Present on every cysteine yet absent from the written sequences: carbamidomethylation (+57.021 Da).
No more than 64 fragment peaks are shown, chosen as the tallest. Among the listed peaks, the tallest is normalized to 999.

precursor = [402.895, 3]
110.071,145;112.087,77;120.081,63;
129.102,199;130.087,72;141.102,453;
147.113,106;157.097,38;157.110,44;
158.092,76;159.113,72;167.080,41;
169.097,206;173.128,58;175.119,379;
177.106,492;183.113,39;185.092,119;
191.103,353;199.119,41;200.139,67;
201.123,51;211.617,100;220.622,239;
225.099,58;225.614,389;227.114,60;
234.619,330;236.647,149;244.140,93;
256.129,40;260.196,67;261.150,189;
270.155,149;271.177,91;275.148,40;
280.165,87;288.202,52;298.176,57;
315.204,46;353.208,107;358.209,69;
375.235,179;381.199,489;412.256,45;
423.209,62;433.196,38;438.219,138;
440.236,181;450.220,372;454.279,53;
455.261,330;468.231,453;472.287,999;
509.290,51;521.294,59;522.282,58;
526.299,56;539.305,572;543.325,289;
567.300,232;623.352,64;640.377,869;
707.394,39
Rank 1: RSHSVPAPSIR (99%)
Intensity explained: 79%; Cleavages seen: 9 of 10; Measured neutral mass: 1205.663 Da
Annotation: 110.07 is immonium H, 112.09 is immonium R-NH3, 141.10 is internal PA-CO, 157.10 is internal PS-CO, 157.11 is y1-H2O, 158.09 is y1-NH3, 167.08 is internal PS-H2O, 169.10 is internal PA, 173.13 is internal SI-CO, 175.12 is y1, 183.11 is internal SI-H2O, 185.09 is internal PS, 191.10 is b3^2, 201.12 is internal SI, 225.10 is internal SH, 225.61 is b4-H2O^2, 227.11 is b2-NH3, 234.62 is b4^2, 236.65 is y4^2, 244.14 is b2, 256.13 is internal APS, 271.18 is y2-NH3, 275.15 is b5-H2O^2, 280.17 is internal PSI-H2O, 288.20 is y2, 298.18 is internal PSI, 353.21 is a3, 358.21 is y3-NH3, 375.24 is y3, 381.20 is b3, 440.24 is a4, 450.22 is b4-H2O, 454.28 is y4-H2O, 455.26 is y4-NH3, 468.23 is b4, 472.29 is y4, 526.30 is y5-NH3, 539.31 is a5, 543.33 is y5, 567.30 is b5, 623.35 is y6-NH3, 640.38 is y6

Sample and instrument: Sample details: run type: standard. The peptide ions were fragmented by HCD. The sample consists of synthetic peptides.